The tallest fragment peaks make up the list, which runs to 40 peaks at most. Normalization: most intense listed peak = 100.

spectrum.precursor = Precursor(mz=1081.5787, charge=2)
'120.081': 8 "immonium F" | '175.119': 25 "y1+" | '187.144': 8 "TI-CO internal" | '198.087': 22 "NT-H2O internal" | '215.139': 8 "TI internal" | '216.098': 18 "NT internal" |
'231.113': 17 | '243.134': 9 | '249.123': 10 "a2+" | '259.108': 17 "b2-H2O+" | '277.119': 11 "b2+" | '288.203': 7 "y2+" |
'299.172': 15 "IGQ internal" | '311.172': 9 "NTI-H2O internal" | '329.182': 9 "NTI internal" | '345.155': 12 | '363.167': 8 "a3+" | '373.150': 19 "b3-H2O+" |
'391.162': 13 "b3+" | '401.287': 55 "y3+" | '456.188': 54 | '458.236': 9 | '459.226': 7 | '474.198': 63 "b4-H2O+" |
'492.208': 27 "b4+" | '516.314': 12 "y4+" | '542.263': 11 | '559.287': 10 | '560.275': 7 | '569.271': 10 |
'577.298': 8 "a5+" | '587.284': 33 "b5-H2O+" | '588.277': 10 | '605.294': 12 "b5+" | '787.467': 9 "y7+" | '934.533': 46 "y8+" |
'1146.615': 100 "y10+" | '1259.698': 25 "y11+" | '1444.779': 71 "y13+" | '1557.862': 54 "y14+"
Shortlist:
  EFNTIIGQLPDFSAIDLIR (prob. 99%)
Modified residues: none
Formula: C99H156N24O30
Precursor mass error: +0.4 ppm
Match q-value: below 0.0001
Protein: Meprin A subunit alpha (Mep1a, P28825)
Position in protein: 233-251
Protein's organism: Mus musculus

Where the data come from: Sample: Mus musculus. Sample details: material: kidney mitochondrial membranes; genotype: wild type; health: healthy; time: age 4-5 weeks. Peptides were generated by digestion with trypsin. Measured on Q Exactive HF (HCD).